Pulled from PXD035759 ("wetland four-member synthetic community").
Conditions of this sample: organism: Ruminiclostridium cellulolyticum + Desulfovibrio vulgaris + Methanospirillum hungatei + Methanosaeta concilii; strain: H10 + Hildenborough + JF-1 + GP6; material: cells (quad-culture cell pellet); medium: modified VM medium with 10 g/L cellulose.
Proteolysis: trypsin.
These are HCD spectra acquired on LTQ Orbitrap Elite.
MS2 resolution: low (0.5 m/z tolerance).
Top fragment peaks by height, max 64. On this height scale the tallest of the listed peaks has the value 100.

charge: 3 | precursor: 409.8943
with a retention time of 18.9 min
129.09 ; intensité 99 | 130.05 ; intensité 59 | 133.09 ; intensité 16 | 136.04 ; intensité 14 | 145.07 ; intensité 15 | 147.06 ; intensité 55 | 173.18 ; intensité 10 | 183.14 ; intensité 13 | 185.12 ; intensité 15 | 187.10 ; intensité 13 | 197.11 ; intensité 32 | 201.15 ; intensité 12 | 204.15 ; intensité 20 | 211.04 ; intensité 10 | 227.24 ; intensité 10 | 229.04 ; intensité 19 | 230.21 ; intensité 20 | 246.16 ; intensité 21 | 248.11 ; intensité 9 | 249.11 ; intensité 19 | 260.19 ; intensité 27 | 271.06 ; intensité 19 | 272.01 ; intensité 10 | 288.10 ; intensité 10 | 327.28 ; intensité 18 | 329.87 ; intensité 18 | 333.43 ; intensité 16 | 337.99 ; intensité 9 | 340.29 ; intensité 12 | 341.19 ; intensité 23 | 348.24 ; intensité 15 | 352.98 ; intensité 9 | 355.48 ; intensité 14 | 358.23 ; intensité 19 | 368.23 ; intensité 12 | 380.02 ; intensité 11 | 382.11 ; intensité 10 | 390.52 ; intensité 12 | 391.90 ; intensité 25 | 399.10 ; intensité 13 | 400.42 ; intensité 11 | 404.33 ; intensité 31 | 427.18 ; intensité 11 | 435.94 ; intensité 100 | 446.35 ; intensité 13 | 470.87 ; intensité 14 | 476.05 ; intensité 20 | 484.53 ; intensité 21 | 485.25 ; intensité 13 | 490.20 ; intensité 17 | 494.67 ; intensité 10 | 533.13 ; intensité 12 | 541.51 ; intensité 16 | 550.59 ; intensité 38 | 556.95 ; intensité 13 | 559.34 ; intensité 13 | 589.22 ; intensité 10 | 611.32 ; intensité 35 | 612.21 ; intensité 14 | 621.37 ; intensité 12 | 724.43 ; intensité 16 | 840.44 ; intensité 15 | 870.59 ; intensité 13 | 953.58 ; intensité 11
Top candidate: KNDPDRLELK
Confidence: 0.99
Formula: C52H90N16O18
Precursor error: -0.7 ppm
Share of listed intensity explained: 31%
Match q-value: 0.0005
From protein: Large ribosomal subunit protein bL33 (rpmG, B8I5B2)
Neutral mass: 1226.661 Da
Stretches of unproven order: N2-D3, P4-D5, R6-E8
Marked peaks:
m/z 129.09: y1-H2O
m/z 147.06: y1
m/z 260.19: y2
m/z 329.87: y5^2
m/z 358.23: b3
m/z 435.94: y7^2
m/z 541.51: b9^2 or y9-H2O^2
m/z 550.59: y9^2
m/z 870.59: y7